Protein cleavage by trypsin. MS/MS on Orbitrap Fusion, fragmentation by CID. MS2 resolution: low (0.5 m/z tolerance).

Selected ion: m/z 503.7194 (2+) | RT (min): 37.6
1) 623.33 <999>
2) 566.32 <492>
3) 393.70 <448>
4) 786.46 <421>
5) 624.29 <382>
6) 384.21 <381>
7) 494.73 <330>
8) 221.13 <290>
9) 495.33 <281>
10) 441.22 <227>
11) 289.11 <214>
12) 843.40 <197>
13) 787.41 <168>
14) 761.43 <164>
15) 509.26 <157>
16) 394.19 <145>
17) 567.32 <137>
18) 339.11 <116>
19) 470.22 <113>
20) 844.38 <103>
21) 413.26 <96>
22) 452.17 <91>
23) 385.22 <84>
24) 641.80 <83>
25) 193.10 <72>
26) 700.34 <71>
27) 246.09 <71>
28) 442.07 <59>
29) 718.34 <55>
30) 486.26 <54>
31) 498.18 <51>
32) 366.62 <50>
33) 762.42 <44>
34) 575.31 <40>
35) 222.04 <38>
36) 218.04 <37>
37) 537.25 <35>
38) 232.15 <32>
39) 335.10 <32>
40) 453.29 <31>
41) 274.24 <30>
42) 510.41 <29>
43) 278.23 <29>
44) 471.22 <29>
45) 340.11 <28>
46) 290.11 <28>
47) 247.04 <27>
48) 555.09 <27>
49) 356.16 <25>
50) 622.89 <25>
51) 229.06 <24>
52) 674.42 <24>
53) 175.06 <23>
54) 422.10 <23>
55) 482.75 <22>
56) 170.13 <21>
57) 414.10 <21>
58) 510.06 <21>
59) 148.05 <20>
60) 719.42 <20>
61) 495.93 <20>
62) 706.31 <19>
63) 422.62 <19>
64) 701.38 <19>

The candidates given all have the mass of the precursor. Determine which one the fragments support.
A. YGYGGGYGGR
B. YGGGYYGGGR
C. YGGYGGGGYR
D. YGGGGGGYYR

Answer: A, YGYGGGYGGR. Ion matches (b and y): 17 for A, 13 for B, 13 for C and 8 for D.

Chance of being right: 99%
Matched peaks:
623.33 → y7
566.32 → y6
393.70 → y8++
786.46 → y8
624.29 → y7 13C
384.21 → b3
494.73 → prec-H2O++
221.13 → b2
441.22 → b4
289.11 → y3
843.40 → y9
787.41 → y8 13C
509.26 → y5
567.32 → y6 13C
470.22 → a5
844.38 → y9 13C
413.26 → a4
452.17 → y4
385.22 → b3 13C
193.10 → a2
700.34 → b7-H2O
442.07 → b4 13C
718.34 → b7
498.18 → b5
537.25 → b6-H2O
232.15 → y2
453.29 → y4 13C
356.16 → a3
175.06 → y1
719.42 → b7 13C
701.38 → b7-H2O 13C